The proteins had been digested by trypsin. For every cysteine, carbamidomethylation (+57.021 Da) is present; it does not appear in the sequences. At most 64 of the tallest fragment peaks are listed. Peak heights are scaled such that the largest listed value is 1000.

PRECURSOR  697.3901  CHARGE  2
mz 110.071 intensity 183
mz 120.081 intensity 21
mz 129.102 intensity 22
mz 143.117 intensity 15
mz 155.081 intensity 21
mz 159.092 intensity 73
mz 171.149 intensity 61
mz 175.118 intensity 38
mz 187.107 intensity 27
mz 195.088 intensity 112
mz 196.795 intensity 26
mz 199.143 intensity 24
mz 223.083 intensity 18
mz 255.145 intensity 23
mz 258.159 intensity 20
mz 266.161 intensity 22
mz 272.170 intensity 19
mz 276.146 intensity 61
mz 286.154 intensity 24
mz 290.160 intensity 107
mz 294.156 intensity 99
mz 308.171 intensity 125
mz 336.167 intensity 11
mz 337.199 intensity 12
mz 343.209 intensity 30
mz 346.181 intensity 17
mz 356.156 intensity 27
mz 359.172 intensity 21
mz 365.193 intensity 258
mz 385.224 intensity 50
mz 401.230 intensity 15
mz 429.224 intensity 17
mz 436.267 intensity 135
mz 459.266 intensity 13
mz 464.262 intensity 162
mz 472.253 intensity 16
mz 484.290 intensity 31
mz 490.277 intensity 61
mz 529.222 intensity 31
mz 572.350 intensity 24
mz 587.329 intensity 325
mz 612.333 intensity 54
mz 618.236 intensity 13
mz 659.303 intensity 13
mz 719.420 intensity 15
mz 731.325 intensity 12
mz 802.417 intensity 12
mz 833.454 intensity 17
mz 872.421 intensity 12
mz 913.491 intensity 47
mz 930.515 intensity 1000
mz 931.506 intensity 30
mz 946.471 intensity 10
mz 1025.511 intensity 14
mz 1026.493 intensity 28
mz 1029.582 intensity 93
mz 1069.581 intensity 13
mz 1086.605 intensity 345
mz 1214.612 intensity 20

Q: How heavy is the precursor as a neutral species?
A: With 1.00728 as the proton mass, (m/z − 1.00728) × 2 = 1392.766 Da.

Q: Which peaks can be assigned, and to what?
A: 175.118 = y1 +R, 346.181 = y3 +NG, 459.266 = y4 +I, 572.350 = y5 +I, 719.420 = y6 +F, 833.454 = y7 +N, 930.515 = y8 +P, 1029.582 = y9 +V, 1086.605 = y10 +G, 612.333 = y11++ +H, 308.171 = b3 +GIH, 365.193 = b4 +G, 464.262 = b5 +V, 913.491 = y8-NH3, 1069.581 = y10-NH3, 290.160 = b3-H2O, 143.117 = a2, 337.199 = a4, 436.267 = a5, 195.088 = int. HG, 294.156 = int. HGV, 359.172 = int. PNF, 472.253 = int. PNFI, 110.071 = imm H, 120.081 = imm F

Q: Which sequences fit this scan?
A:
- GIHGVPNFIINGR (prob. 0.99)

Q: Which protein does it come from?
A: DSBA-like thioredoxin domain-containing protein (SMACR_03660, A0A8S8ZWD3), residues 189 to 201.

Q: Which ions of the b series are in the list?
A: b3, b4 and b5.

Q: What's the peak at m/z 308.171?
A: Peak m/z 308.171 -> b3: the first 3 residues (GIH), charge 1+.

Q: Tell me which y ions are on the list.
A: y1, y3, y4, y5, y6, y7, y8, y9, y10 and y11.